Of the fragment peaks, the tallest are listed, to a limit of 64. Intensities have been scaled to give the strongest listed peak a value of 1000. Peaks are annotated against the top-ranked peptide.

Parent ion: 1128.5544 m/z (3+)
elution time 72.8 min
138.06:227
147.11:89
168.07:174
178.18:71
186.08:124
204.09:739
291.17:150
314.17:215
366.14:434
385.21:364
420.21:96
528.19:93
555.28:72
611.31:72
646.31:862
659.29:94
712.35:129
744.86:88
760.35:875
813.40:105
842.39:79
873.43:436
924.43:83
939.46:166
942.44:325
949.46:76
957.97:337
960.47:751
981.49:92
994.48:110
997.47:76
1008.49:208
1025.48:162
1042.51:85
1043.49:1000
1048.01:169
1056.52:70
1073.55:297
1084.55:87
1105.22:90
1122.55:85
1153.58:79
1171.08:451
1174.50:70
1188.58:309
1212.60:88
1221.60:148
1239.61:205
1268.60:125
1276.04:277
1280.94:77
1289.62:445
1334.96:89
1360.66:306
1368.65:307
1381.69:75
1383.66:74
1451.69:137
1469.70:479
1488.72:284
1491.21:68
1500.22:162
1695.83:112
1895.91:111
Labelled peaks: 147.11 [y1 +K]; 291.17 [y3 +GS]; 420.21 [y4 +E]; 646.31 [y6 +PE]; 760.35 [y7 +N]; 873.43 [y8 +L]; 960.47 [y9 +S]; 1073.55 [y10 +L]; 1188.58 [y11 +D]; 1289.62 [y12 +T]; 1360.66 [y13 +A]; 1488.72 [y14 +Q]; 744.86 [y14^2]; 957.97 [y18^2]; 1008.49 [y19^2 +T]; 1122.55 [y21^2 +VE]; 1171.08 [y22^2 +P]; 1221.60 [y23^2 +T]; 1451.69 [y27^2]; 1500.22 [y28^2 +P]; 314.17 [b3 +AEL]; 385.21 [b4 +A]; 611.31 [b6 +PE]; 712.35 [b7 +T]; 813.40 [b8 +T]; 942.44 [b9 +E]; 1043.49 [b10 +T]; 1239.61 [b12 +PV]; 1368.65 [b13 +E]; 1469.70 [b14 +T]; 1895.91 [b18]; 1056.52 [y10-NH3]; 949.46 [y18-NH3^2]; 1212.60 [y23-H2O^2]; 1491.21 [y28-H2O^2]; 924.43 [b9-H2O]; 1025.48 [b10-H2O]; 555.28 [internal PETVQ]; 659.29 [internal PETTET]
Assignment: AELAPETTETPVETPETVQATDLSLNPEEGSK - 0.99
Modified residues: none
Chemical formula: C143H231N35O59
Calculated monoisotopic mass: 3382.6151 Da
Precursor mass error: +7.7 ppm
Explained intensity: 74%
Source protein: Proline-rich transmembrane protein 2 (Prrt2, E9PUL5)
Species: Mus musculus
Residues whose order the peaks leave open: A1-L3, P15-V18, P27-E28, G30-S31

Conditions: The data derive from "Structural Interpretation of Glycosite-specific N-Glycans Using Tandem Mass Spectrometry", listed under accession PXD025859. Sample details: organism: Mus musculus; material: brain; treatment: hexosaminidase. Digestion of the proteins employed trypsin. Instrument and fragmentation method: Orbitrap Fusion Lumos, HCD.